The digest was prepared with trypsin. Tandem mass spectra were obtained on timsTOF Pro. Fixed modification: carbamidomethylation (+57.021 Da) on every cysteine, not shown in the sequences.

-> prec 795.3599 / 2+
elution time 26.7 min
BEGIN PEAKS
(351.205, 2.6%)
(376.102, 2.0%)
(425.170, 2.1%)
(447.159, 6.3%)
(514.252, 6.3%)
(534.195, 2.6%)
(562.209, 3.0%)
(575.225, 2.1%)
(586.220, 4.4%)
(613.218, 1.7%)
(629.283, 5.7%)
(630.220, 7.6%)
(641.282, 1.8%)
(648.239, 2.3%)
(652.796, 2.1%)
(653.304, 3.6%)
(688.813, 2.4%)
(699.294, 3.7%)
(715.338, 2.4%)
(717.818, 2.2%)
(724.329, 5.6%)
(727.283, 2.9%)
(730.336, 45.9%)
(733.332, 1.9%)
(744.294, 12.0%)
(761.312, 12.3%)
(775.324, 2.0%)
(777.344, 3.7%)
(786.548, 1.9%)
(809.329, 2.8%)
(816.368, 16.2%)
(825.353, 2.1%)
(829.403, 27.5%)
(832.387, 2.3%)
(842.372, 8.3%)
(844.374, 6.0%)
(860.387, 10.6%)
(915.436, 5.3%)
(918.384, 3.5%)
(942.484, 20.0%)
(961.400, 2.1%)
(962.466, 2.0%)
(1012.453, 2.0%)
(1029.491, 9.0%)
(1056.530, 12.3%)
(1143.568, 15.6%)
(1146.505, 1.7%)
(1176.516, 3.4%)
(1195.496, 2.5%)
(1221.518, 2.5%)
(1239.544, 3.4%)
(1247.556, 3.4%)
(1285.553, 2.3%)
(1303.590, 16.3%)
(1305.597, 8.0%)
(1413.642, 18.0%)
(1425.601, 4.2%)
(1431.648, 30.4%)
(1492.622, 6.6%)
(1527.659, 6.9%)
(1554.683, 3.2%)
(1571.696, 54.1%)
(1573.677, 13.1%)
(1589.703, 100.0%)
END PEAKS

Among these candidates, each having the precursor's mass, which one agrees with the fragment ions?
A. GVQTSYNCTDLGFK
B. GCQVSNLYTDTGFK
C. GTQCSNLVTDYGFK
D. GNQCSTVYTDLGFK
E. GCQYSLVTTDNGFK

GTQCSNLVTDYGFK, option C.

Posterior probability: 0.99
Ions assigned: {"y6": 730.336, "y12": 1431.648, "y7": 829.403, "y8": 942.484, "y12-H2O": 1413.642, "y11": 1303.590, "y10": 1143.568, "b7": 761.312, "y9": 1056.530, "b7-NH3": 744.294, "b8": 860.387, "b8-H2O": 842.372, "b6-H2O": 630.220, "b4": 447.159, "y5": 629.283, "b13-H2O": 1425.601, "b11": 1239.544, "y3": 351.205, "b5": 534.195, "b11-H2O": 1221.518, "b6": 648.239, "a8": 832.387}